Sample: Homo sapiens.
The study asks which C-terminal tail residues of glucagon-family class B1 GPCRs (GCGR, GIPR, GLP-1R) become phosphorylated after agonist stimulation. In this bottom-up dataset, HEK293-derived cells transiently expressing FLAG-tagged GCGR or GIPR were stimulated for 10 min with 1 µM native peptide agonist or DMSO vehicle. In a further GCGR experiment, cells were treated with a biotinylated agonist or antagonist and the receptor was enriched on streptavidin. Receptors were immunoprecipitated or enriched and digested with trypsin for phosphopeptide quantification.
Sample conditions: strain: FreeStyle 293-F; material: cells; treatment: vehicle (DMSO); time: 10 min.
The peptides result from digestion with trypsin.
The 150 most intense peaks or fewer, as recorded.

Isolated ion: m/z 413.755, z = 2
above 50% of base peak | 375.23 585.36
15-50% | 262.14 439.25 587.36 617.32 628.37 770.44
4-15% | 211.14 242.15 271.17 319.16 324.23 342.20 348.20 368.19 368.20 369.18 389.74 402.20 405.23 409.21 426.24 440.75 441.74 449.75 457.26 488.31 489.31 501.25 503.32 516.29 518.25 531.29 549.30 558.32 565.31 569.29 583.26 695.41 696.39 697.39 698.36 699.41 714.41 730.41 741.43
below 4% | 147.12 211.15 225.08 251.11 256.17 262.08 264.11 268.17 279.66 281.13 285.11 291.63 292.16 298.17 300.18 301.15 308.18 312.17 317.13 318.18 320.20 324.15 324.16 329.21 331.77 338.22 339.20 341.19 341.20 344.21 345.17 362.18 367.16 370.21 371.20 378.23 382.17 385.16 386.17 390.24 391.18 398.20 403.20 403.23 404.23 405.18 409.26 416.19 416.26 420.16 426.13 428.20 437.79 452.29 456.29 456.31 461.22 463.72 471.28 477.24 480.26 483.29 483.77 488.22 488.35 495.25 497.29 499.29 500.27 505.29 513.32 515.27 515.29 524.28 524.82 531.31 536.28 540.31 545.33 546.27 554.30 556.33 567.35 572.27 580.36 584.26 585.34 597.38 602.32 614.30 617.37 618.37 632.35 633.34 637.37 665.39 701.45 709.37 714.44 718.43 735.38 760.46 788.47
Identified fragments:
y2+ +DK	262.14
y3+ +L	375.23
y4+ +I	488.31
y5+ +P	585.36
b2+ +IQ	242.15
b3+ +P	339.20
b4+ +I	452.29
y4-NH3+	471.28
y5-H2O+	567.35
y6-H2O+	695.41
y6-NH3+	696.39
y6-H2O++	348.20
int PIL	324.23
int ILD	342.20
int PILD	439.25
y4+ iso1	489.31
y6-NH3+ iso1	697.39
Best match: IQPILDK, probable, 85%; else anything else, outside chance, 15%
Formula: C38H67N9O11
Cleavages seen: 4 of 6
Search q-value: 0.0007
Observed mass: 825.495 Da
Order taken from the database: I1-Q2, D6-K7